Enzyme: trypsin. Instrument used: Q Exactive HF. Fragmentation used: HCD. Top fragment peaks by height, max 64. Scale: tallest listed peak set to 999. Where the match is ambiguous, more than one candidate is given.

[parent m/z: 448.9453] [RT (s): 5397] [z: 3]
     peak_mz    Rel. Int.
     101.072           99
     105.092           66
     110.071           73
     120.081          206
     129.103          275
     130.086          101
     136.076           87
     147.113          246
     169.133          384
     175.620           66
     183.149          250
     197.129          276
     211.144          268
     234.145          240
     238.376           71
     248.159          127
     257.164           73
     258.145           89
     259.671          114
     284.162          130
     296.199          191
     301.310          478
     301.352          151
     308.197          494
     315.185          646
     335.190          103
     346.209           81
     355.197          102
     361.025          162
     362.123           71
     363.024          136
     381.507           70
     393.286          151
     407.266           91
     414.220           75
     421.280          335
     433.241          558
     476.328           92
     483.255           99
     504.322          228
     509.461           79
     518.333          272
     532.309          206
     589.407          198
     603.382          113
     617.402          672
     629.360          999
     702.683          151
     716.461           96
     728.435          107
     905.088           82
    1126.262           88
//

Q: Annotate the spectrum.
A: 147.11 [y1] | 346.21 [y3] | 433.24 [y4] | 532.31 [y5] | 629.36 [y6] | 315.19 [y6²⁺] | 728.44 [y7] | 211.14 [b2] | 308.20 [b3] | 421.28 [b4] | 518.33 [b5] | 617.40 [b6] | 129.10 [y1-H2O] | 130.09 [y1-NH3] | 258.15 [y2-NH3] | 183.15 [a2] | 393.29 [a4] | 589.41 [a6] | 169.13 [internal PV-CO] | 197.13 [internal PV] | 284.16 [internal PVS] | 296.20 [internal PVV] | 355.20 [internal PVSA] | 407.27 [internal PIPV] | 483.26 [internal PVSAQ] | 504.32 [internal PPIPV] | 603.38 [internal PPIPVV] | 101.07 [immonium Q]

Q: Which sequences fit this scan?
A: LPPIPVVPVSAQK
Estimated probability: 95%

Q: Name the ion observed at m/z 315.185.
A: The ion y6²⁺ gives the peak at m/z 315.185; it corresponds to the last 6 residues (PVSAQK), charge 2+.

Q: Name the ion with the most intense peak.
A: That's y6 at m/z 629.360, in other words the last 6 residues (PVSAQK), charge 1+.